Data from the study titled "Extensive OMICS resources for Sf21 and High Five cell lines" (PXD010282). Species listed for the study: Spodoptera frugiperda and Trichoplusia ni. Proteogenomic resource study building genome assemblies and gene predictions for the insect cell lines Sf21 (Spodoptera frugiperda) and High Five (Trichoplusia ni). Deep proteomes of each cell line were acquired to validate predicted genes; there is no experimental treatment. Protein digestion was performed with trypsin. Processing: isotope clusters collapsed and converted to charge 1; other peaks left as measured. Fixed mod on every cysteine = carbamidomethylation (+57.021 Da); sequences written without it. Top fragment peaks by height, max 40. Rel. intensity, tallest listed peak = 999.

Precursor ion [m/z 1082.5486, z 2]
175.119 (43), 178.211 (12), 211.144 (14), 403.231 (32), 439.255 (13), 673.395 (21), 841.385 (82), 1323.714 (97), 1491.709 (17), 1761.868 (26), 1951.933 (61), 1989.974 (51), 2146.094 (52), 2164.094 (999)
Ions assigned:
| m/z | ion |
|---|---|
| 175.12 | y(1) |
| 403.23 | y(3) |
| 439.26 | PEVL internal |
| 673.40 | b(6) |
| 841.39 | y(7) |
| 1323.71 | b(12) |
| 1491.71 | y(13) |
| 1761.87 | b(16) |
| 1951.93 | y(17) |
| 1989.97 | b(18) |
| 2164.09 | precursor |
Likeliest peptide: IVPIVEPEVLPDGEHDLDR, carrying a sodium ion in place of a proton (+21.982 Da) at an undetermined site - tentative, 40%
Measured neutral mass: 2163.083 Da